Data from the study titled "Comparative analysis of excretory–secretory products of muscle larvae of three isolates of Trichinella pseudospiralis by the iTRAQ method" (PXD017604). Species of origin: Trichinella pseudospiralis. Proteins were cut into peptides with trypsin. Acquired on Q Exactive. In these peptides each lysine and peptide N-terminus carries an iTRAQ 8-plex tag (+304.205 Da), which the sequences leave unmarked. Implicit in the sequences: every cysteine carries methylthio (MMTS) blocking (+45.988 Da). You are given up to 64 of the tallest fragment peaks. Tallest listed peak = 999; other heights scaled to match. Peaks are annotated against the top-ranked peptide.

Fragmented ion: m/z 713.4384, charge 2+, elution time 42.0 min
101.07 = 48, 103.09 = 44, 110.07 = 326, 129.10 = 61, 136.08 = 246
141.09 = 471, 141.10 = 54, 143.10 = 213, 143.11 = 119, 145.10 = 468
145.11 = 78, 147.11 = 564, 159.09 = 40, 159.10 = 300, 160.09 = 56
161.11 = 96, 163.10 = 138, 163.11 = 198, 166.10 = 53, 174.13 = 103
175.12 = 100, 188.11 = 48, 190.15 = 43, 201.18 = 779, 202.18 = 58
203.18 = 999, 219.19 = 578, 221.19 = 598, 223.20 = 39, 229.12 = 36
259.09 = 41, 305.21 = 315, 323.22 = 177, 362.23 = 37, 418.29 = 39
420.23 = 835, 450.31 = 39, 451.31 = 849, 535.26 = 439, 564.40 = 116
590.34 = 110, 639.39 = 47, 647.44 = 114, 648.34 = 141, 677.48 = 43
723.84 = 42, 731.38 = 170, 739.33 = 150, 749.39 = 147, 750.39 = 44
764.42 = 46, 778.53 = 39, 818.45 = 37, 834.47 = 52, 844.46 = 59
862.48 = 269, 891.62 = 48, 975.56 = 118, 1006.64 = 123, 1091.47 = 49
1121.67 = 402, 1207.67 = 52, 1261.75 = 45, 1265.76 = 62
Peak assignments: 420.23 -> b1, 451.31 -> y1, 564.40 -> y2, 648.34 -> b3, 677.48 -> y3, 731.38 -> b4-H2O, 749.39 -> b4, 778.53 -> y4, 844.46 -> b5-H2O, 862.48 -> b5, 975.56 -> b6, 1006.64 -> y6
What it could be:
1. DLDTLIK (confidence 0.60)
2. DDLTLIK (confidence 0.30)
Precursor neutral mass: 1424.862 Da